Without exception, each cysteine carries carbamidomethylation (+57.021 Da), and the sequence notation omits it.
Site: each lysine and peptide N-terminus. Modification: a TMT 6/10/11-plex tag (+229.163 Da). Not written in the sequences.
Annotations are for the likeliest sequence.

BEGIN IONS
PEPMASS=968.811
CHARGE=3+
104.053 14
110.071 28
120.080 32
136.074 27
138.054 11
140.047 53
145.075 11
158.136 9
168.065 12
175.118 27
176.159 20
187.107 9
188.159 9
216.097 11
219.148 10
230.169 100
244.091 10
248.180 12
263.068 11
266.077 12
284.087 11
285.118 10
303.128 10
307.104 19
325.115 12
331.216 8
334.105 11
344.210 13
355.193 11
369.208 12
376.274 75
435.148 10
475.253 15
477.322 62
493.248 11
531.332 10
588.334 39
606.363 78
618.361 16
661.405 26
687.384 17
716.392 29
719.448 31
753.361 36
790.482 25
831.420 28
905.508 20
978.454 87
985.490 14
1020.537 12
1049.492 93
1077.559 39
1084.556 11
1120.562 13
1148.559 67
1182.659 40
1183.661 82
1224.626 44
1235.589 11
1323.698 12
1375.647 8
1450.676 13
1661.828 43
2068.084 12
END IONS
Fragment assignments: 104.053 [imm(M)]; 120.080 [imm(F)]; 187.107 [int VS]; 216.097 [int TGG]; 230.169 [intact tag]; 244.091 [int QD]; 263.068 [int DM[+15.9949]]; 303.128 [int STGG]; 334.105 [int DM[+15.9949]A]; 344.210 [b1]; 376.274 [y1]; 435.148 [int FGDD]; 475.253 [b2]; 477.322 [y2]; 588.334 [b3]; 606.363 [y3]; 716.392 [b4]; 719.448 [y4]; 790.482 [y5]; 831.420 [b5]; 905.508 [y6]; 978.454 [b6]; 985.490 [b7-CH4SO]; 1020.537 [y7]; 1049.492 [b7]; 1077.559 [y8]; 1084.556 [b8-CH4SO]; 1120.562 [a8]; 1148.559 [b8]; 1224.626 [y9]; 1235.589 [b9]; 1323.698 [y10]; 1375.647 [b11-H2O]; 1450.676 [b12]
Proposed sequence: NMLQDM[+15.9949]AVSTGGMVFGDDAIETK
Assignment confidence: 99%
Molecular formula: C117[13C]8H204N28[15N]2O42S3; Calculated monoisotopic mass: 2903.4121 Da; Precursor neutral mass: 2903.411 Da

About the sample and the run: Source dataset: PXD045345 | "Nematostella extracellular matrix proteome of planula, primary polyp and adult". The analysed material came from Nematostella vectensis. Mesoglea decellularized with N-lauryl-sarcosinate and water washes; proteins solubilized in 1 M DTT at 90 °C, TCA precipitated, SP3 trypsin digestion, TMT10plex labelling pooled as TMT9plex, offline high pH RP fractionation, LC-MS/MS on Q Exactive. The sample: material: decellularized mesoglea (extracellular matrix). Enzyme used for proteolysis: trypsin. The mass spectrometer used for acquisition was Q Exactive.